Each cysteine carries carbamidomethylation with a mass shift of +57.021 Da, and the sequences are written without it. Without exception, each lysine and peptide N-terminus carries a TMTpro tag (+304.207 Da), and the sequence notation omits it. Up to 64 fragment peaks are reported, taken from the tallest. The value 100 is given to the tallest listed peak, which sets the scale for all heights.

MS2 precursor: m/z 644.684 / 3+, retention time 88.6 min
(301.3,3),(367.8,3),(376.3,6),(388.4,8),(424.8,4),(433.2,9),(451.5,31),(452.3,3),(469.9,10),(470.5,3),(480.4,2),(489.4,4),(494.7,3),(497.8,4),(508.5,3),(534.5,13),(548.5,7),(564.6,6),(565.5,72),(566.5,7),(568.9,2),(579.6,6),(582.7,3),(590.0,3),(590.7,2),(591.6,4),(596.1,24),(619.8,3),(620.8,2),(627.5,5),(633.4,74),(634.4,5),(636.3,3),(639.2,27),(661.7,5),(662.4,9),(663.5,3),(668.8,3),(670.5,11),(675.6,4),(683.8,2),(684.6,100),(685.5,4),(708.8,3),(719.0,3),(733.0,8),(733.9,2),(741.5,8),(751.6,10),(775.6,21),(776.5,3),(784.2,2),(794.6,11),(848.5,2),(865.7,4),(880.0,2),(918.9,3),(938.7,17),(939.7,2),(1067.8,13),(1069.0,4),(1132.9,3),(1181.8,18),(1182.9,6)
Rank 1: DLELYENWNK - high, 99%
Modified residues: only the fixed ones | Molecular formula: C76[13C]14H136N16[15N]4O26 | Theoretical neutral mass: 1931.0286 Da | Intensity explained: 57% | Backbone bonds with an ion: 7 of 9 | Protein: Fidgetin-like protein 1 (FIGNL1, Q6PIW4) | Organism: Homo sapiens
Peak labels:
(301.3,3) [unknown],(367.8,3) [unknown],(376.3,6) [unknown],(388.4,8) [unknown],(424.8,4) [unknown],(433.2,9) [unknown],(451.5,31) [y1],(452.3,3) [y1 isotope],(469.9,10) [b5²⁺],(470.5,3) [unknown],(480.4,2) [unknown],(489.4,4) [unknown],(494.7,3) [unknown],(497.8,4) [unknown],(508.5,3) [unknown],(534.5,13) [b6²⁺],(548.5,7) [y2-NH3],(564.6,6) [unknown],(565.5,72) [y2],(566.5,7) [y2 isotope],(568.9,2) [unknown],(579.6,6) [y6²⁺],(582.7,3) [unknown],(590.0,3) [unknown],(590.7,2) [unknown],(591.6,4) [b7²⁺],(596.1,24) [unknown],(619.8,3) [unknown],(620.8,2) [unknown],(627.5,5) [unknown],(633.4,74) [unknown],(634.4,5) [unknown],(636.3,3) [unknown],(639.2,27) [unknown],(661.7,5) [unknown],(662.4,9) [b3],(663.5,3) [b3 isotope],(668.8,3) [unknown],(670.5,11) [unknown],(675.6,4) [unknown],(683.8,2) [unknown],(684.6,100) [b8²⁺],(685.5,4) [unknown],(708.8,3) [unknown],(719.0,3) [unknown],(733.0,8) [unknown],(733.9,2) [unknown],(741.5,8) [b9²⁺],(751.6,10) [y3],(775.6,21) [b4],(776.5,3) [b4 isotope],(784.2,2) [unknown],(794.6,11) [unknown],(848.5,2) [unknown],(865.7,4) [y4],(880.0,2) [unknown],(918.9,3) [unknown],(938.7,17) [b5],(939.7,2) [b5 isotope],(1067.8,13) [b6],(1069.0,4) [b6 isotope],(1132.9,3) [unknown],(1181.8,18) [b7],(1182.9,6) [b7 isotope]

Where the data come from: Source organism: Homo sapiens. Sample conditions: strain: Ramos; material: cells. Enzyme: trypsin. MS2 fragmentation method: CID. Expect fragment mass errors of up to 0.5 m/z.